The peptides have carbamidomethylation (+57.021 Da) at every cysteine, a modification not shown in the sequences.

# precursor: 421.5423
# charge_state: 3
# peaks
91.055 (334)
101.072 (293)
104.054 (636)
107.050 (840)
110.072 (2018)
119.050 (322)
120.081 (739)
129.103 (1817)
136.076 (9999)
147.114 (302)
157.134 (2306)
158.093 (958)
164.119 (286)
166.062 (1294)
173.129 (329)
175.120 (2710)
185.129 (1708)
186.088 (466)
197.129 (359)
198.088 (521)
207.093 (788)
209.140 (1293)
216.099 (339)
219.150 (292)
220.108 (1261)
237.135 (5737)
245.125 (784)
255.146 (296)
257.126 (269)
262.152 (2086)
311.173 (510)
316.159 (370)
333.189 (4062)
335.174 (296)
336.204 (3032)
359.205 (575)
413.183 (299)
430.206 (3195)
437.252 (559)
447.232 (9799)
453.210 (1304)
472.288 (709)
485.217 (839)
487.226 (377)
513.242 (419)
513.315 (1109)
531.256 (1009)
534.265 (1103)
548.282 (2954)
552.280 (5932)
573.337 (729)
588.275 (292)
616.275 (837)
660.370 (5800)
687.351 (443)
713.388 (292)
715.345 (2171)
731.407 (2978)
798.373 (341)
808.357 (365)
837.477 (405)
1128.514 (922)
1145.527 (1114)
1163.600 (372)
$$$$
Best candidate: VHVTDYTNASR - confident
Modifications: none; Chemical formula: C53H83N17O19; Share of listed intensity explained: 67%; Cleavages seen: 9 of 10; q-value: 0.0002; Source protein: Glycerol kinase (glpK, A0ABD0BJI0); Observed mass: 1261.605 Da; Stretches of unproven order: V1-H2
Annotated peaks: 110.072 [H immonium]; 136.076 [Y immonium]; 158.093 [y1-NH3]; 175.120 [y1]; 186.088 [internal-NA]; 198.088 [internal-TN-H2O]; 209.140 [a2]; 216.099 [internal-TN]; 237.135 [b2]; 245.125 [y2-NH3]; 262.152 [y2]; 316.159 [y3-NH3]; 333.189 [y3]; 336.204 [b3]; 430.206 [y4-NH3]; 437.252 [b4]; 447.232 [y4]; 453.210 [internal-HVTD]; 531.256 [y5-NH3]; 534.265 [b5-H2O]; 548.282 [y5]; 552.280 [b5]; 687.351 [a6]; 715.345 [b6]; 798.373 [b7-H2O]; 808.357 [y7-H2O]; 1145.527 [y10-H2O]

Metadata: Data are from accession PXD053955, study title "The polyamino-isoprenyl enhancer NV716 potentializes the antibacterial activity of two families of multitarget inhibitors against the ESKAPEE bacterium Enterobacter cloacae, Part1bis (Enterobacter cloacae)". Material from Enterobacter cloacae was analysed. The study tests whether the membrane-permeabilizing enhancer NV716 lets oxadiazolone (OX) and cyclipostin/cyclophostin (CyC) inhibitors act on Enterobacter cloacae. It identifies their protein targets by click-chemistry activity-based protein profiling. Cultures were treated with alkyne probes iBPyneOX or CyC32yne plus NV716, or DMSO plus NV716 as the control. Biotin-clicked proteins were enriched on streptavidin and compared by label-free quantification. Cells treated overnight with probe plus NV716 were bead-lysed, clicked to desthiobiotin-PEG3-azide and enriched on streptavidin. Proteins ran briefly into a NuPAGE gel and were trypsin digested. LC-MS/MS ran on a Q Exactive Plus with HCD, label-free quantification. Sample conditions: strain: ATCC 23355; material: cell lysate; extract: streptavidin enrichment of click-labelled proteins. Protein cleavage by trypsin. Acquired on Q Exactive Plus. Peaks come from MaxQuant's processed lists, in which most multiply charged fragments are given as 1+.